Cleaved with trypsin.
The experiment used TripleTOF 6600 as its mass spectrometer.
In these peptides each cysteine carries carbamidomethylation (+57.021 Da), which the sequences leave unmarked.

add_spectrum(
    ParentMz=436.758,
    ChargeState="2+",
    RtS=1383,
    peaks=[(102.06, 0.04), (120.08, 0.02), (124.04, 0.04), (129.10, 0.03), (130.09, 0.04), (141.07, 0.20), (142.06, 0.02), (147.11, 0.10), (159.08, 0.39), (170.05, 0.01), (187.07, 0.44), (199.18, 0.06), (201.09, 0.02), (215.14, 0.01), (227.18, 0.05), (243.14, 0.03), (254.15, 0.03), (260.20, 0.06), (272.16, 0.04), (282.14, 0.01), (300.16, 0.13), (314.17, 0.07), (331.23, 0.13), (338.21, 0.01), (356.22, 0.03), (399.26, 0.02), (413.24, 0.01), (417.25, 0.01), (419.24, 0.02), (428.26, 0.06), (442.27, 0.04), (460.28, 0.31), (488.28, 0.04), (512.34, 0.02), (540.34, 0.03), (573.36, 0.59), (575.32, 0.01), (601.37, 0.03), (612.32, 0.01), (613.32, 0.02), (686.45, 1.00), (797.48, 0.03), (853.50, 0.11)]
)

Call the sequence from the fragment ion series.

A precursor at m/z 436.758 with charge 2+ means a neutral mass of 871.501 Da.

From a start of water plus a proton (19.018), the y ions read from the C-terminal end:
y1 147.11: +128.09 = K
y2 260.20: +113.09 = L/I
y3 331.23: +71.03 = A
y4 460.28: +129.05 = E
y5 573.36: +113.08 = L/I
y6 686.45: +113.09 = L/I
From the last y ion to the whole peptide (MH+): 186.06 = maybe A + D, or E + G; order not shown

Reading the b ions from the N-terminus, with a proton (1.007) as the start:
b? 187.07: +186.06 = maybe W, or A + D, or E + G; order not shown
b? 300.16: +113.09 = L/I
b? 413.24: +113.08 = L/I
b? 613.32: +200.08 = maybe A + E; order not shown
Difference between MH+ less water and the last b ion: 241.18 = maybe K + L/I; order not shown

Result: (186.06 Da)LLEALK, incomplete where a mass is shown. L is written for L/I.

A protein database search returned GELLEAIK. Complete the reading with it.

GE weighs 186.064, for the gap of 186.06.
Total: 871.501 Da calculated, 871.501 Da from the precursor.

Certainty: near certain, 99%
Identified fragments:
ion	m/z
imm. E	102.06
y1-18	129.10
y1-17	130.09
y1	147.11
a2	159.08
b2	187.07
int LL-28	199.18
int EA	201.09
int EL-28	215.14
int LL	227.18
int EL	243.14
y2	260.20
a3	272.16
b3-18	282.14
b3	300.16
int LEA	314.17
y3	331.23
int ELL-18	338.21
int ELL	356.22
b4	413.24
y4-18	442.27
y4	460.28
y5	573.36
b6	613.32
y6	686.45
y7-18	797.48